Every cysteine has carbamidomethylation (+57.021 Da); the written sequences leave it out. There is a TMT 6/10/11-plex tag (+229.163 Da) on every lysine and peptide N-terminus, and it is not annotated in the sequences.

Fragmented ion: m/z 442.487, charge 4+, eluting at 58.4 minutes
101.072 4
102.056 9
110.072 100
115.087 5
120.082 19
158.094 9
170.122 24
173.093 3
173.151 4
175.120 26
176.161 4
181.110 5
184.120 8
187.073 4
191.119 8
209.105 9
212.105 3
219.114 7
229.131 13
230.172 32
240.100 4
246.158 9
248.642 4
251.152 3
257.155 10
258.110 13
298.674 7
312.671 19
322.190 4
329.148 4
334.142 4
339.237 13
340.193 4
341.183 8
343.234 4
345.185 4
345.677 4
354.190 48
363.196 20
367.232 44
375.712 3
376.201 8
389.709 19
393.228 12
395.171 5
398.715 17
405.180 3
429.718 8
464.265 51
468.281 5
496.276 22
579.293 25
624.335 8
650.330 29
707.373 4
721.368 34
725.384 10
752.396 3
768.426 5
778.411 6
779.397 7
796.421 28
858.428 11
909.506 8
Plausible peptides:
* HEQTAIHAADAFAR: very high, 99%
Chemical formula: C74[13C]4H120N23[15N]O23
Monoisotopic mass: 1765.9063 Da
Protein: Acetolactate synthase (Dhaf_2482, B8FU96)
Location: 56-69
Taxon: Desulfitobacterium hafniense
Fragment ions:
mz,ion
175.120,y1
246.158,y2
393.228,y3
464.265,y4
579.293,y5
650.330,y6
721.368,y7
858.428,y8
429.718,y8²⁺
367.232,b1
184.120,b1²⁺
496.276,b2
248.642,b2²⁺
624.335,b3
312.671,b3²⁺
725.384,b4
363.196,b4²⁺
796.421,b5
398.715,b5²⁺
909.506,b6
158.094,y1-NH3
229.131,y2-NH3
376.201,y3-NH3
707.373,b4-H2O
354.190,b4-H2O²⁺
778.411,b5-H2O
779.397,b5-NH3
389.709,b5-H2O²⁺
339.237,a1
468.281,a2
768.426,a5
173.093,int. TA
181.110,int. HA-CO
187.073,int. AD
191.119,int. AF-CO
209.105,int. HA
219.114,int. AF
240.100,int. EQ-H2O
251.152,int. IH
258.110,int. EQ
322.190,int. AIH
329.148,int. AADA
334.142,int. DAF
395.171,int. HAAD
405.180,int. ADAF
101.072,imm Q
102.056,imm E
110.072,imm H
120.082,imm F
230.172,intact tag

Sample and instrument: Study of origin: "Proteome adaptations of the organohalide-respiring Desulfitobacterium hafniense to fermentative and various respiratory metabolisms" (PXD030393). Derived from Desulfitobacterium hafniense DCB-2. The digesting enzyme was trypsin. Instrument used: Orbitrap Fusion Lumos. Fragmentation used: HCD.